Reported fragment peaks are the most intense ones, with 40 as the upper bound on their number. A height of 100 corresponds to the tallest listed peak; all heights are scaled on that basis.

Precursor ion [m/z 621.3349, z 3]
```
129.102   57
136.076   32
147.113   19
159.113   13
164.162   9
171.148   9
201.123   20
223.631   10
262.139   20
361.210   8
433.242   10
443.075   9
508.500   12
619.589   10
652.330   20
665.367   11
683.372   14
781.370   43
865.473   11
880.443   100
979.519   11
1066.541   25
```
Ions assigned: 147.113 is y1 | 262.139 is y2 | 361.210 is y3 | 652.330 is y5 | 781.370 is y6 | 880.443 is y7 | 979.519 is y8 | 1066.541 is y9 | 683.372 is b7 | 129.102 is y1-H2O | 665.367 is b7-H2O | 865.473 is b9-H2O | 433.242 is b9-H2O^2+ | 201.123 is int(SI) | 136.076 is imm Y
Call: EGKPSIALSVVEQYVDK
Confidence in the match: 0.99
Molecular formula: C83H136N20O28
Precursor error: -0.2 ppm
Share of listed intensity explained: 85%
Bond coverage: 9 of 16
Protein: Precorrin-2 C20-methyltransferase (cobI, A0A060HRG9)

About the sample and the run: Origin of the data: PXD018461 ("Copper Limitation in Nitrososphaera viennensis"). The sample was obtained from Nitrososphaera viennensis EN76. The sample: strain: EN76; material: cells; treatment: copper limitation (TETA chelator); time: 13 days; extract: TRIzol protein extract. The peptides result from digestion with trypsin. Run on Q Exactive Plus. Fragment peaks have been charge-reduced to 1+ wherever their charge could be determined.